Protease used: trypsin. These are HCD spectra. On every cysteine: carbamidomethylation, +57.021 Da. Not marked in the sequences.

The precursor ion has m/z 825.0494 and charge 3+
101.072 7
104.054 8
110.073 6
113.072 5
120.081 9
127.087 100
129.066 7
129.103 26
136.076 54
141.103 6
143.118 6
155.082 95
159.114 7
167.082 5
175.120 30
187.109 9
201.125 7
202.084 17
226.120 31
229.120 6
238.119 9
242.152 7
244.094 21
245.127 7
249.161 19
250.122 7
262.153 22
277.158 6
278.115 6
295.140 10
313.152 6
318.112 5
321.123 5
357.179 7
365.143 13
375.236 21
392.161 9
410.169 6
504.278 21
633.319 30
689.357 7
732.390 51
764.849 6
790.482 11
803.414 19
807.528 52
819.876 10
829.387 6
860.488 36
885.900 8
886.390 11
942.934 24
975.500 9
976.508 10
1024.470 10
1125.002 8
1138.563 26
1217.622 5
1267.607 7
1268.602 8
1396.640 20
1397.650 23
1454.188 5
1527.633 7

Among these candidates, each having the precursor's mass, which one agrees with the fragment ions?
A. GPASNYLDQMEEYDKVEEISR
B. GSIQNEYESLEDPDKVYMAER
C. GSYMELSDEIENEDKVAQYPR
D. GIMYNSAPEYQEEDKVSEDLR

Option A, GPASNYLDQMEEYDKVEEISR.

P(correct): 0.99
Ion assignments:
- Imm-Q, 101.072
- Imm-M, 104.054
- a_2, 127.087
- Imm-Y, 136.076
- b_2, 155.082
- y_1, 175.120
- internal IS, 201.125
- internal SN, 202.084
- b_3, 226.120
- internal LD, 229.120
- internal DQ, 244.094
- y_2-17, 245.127
- internal YL-28, 249.161
- internal NY-28, 250.122
- y_2, 262.153
- internal YL, 277.158
- internal NY, 278.115
- b_4-18, 295.140
- b_4, 313.152
- internal LDQ, 357.179
- y_3, 375.236
- b_5-17, 410.169
- y_4, 504.278
- y_5, 633.319
- y_6, 732.390
- y_13-17(2+), 819.876
- y_7, 860.488
- y_14(2+), 885.900
- y_8, 975.500
- y_8+i, 976.508
- y_9, 1138.563
- y_10, 1267.607
- y_10+i, 1268.602
- y_11, 1396.640
- y_11+i, 1397.650